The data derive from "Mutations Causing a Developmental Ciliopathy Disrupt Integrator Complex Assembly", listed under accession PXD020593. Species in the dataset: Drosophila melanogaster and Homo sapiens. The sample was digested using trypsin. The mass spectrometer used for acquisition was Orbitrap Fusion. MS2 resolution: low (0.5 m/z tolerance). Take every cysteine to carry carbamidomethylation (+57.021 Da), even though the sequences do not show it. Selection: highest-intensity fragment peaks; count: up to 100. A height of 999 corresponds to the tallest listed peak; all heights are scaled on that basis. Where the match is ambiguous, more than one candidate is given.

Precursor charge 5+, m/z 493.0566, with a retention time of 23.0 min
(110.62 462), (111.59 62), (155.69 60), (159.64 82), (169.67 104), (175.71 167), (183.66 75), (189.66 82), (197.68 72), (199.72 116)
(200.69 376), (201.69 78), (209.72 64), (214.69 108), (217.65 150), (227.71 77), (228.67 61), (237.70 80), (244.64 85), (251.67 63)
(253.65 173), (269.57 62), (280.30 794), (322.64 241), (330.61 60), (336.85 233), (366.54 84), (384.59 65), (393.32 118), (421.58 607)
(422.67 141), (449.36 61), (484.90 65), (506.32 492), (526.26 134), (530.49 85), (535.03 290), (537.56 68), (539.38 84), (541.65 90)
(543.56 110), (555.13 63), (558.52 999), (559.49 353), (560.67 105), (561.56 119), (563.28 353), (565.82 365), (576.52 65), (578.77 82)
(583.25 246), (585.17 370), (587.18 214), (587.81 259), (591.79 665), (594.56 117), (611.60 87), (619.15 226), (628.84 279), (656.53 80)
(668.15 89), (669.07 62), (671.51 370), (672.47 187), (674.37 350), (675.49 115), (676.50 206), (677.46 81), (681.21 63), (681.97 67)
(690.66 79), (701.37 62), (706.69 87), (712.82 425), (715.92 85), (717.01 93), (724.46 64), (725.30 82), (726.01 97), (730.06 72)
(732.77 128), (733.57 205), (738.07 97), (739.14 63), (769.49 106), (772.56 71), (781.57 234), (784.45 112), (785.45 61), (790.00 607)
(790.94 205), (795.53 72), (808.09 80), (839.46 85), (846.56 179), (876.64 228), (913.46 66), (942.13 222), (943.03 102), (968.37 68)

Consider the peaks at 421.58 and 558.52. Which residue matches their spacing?
Between the peaks lies a gap of 136.94, matching histidine (H), for which the residue mass is 137.06.

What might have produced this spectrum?
VNIDHMHRPFTEAEILHVFR (almost certain, 99%)

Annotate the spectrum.
558.52 (y4) | 421.58 (y3) | 712.82 (y17³⁺) | 671.51 (y5) | 559.49 (y4 iso1) | 674.37 (y16³⁺) | 876.64 (y14²⁺) | 942.13 (y15²⁺) | 672.47 (y5 iso1) | 422.67 (y3 iso1) | 561.56 (b5-H2O) | 539.38 (y13³⁺) | 808.09 (y13²⁺) | 730.06 (y12²⁺)